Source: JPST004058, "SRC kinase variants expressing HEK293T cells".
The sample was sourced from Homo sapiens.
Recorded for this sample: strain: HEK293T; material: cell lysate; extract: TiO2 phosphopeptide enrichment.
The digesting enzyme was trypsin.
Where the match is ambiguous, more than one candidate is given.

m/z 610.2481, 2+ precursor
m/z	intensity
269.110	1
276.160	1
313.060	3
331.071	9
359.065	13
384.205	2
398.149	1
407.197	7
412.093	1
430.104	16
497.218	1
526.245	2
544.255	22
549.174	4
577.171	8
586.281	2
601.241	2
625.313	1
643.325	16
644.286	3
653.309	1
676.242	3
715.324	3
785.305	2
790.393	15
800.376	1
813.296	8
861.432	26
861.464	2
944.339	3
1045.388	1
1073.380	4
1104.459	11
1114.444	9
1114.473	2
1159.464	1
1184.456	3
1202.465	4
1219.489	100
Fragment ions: 407.197 (y3), 544.255 (y4), 643.325 (y5), 790.393 (y6), 861.432 (y7), 1104.459 (y8), 359.065 (b2), 430.104 (b3), 577.171 (b4), 676.242 (b5), 813.296 (b6), 944.339 (b7), 1073.380 (b8), 526.245 (y4-H2O), 625.313 (y5-H2O), 412.093 (b3-H2O), 398.149 (b6-H2O(2+)), 331.071 (a2), 549.174 (a4), 785.305 (a6), 1045.388 (a8), 601.241 (parent-H2O(2+)), 1219.489 (parent), 384.205 (int(FVH)), 497.218 (int(VHME))
Sequences that fit:
- DY[+79.9663]AFVHMEK (99%)
Mods: phosphorylation on Y2; Calculated monoisotopic mass: 1218.4781 Da; Precursor mass error: +2.9 ppm; Neutral mass: 1218.482 Da